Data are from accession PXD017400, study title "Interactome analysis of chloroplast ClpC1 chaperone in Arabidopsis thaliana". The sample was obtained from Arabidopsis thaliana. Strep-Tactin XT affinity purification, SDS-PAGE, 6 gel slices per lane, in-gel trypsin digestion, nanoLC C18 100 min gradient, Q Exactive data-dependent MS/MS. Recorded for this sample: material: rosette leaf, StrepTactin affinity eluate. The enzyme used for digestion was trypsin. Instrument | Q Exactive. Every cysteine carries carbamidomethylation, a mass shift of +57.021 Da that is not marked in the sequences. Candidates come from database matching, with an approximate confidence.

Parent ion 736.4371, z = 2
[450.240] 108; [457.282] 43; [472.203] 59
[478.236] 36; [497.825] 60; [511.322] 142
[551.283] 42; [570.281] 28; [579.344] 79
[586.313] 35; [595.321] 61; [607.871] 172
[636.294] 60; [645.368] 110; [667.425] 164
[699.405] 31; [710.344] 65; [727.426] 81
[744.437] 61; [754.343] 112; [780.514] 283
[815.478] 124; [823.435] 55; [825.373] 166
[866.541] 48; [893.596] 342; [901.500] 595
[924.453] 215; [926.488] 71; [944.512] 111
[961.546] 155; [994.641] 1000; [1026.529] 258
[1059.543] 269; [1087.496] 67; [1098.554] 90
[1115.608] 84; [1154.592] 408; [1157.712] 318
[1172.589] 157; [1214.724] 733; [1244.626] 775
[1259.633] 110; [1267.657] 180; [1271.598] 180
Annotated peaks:
- 511.32: y5
- 667.43: y6 +R
- 780.51: y7 +I
- 893.60: y8 +I
- 994.64: y9 +T
- 497.83: y9(2+)
- 1157.71: y10 +Y
- 1214.72: y11 +G
- 607.87: y11(2+)
- 478.24: b5
- 961.55: b9
- 1115.61: b11 +PG
- 944.51: b9-NH3
- 727.43: precursor-H2O(2+)
Putative peptide: SGLGYTIIRPGPLK
Chance of being right: 0.99
Alternative assignments: none close
Molecular formula: C68H114N18O18; Monoisotopic mass: 1470.8558 Da; Matched intensity: 44%; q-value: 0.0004; Observed mass: 1470.860 Da; Order not fixed by the main ion series: S1-L3, P10-G11, P12-K14